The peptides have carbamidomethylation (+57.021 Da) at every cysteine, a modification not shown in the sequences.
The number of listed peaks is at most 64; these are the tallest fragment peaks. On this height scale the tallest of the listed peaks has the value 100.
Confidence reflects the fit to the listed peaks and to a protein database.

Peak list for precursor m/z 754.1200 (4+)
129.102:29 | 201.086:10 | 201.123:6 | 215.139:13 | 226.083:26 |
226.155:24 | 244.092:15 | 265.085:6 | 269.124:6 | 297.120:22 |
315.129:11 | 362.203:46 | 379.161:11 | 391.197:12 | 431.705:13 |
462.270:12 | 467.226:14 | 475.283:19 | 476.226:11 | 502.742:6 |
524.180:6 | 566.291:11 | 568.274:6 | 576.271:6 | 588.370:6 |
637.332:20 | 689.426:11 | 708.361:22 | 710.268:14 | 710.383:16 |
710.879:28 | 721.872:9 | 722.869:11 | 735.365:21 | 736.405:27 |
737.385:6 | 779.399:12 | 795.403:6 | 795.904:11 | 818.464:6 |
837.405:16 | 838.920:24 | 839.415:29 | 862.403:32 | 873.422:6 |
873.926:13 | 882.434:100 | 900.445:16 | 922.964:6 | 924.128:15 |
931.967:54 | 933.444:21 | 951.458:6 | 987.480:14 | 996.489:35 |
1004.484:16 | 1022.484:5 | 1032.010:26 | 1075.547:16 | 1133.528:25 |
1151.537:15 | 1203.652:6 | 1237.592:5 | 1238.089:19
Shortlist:
  ENAPKPQDAAEVSSEQEKEQETLISQK (confident, 99%)
Mass error: -0.5 ppm
Source protein: AT-rich interactive domain-containing protein 5B (ARID5B, Q14865)
Protein positions: 456-482
Annotation:
129.102 y1-H2O+
201.086 int AE
201.123 int IS
215.139 int TL
226.083 b2-H2O+
226.155 int PK
244.092 b2+
297.120 b3-H2O+
315.129 b3+
362.203 y3+
431.705 b8-H2O++
467.226 b9-H2O++
475.283 y4+
476.226 b9++
502.742 b10-H2O++
566.291 int PKPQD
576.271 b11++
588.370 y5+
637.332 b6+
689.426 y6+
721.872 y12-H2O++
795.403 y13++
795.904 y13++ isotope
818.464 y7+
838.920 y14++
839.415 y14++ isotope
862.403 b8-H2O+
873.422 y15-H2O++
873.926 y15-NH3++
882.434 y15++
900.445 y24+++
922.964 y16-H2O++
924.128 y25+++
931.967 y16++
933.444 b9-H2O+
951.458 b9+
987.480 y17-H2O++
996.489 y17++
1004.484 b10-H2O+
1022.484 b10+
1032.010 y18++
1075.547 y9+
1133.528 b11-H2O+
1151.537 b11+
1203.652 y10+
1237.592 y22++

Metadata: Material from Homo sapiens was analysed. Protease for the digest: trypsin. The technique used to fragment the peptides was HCD.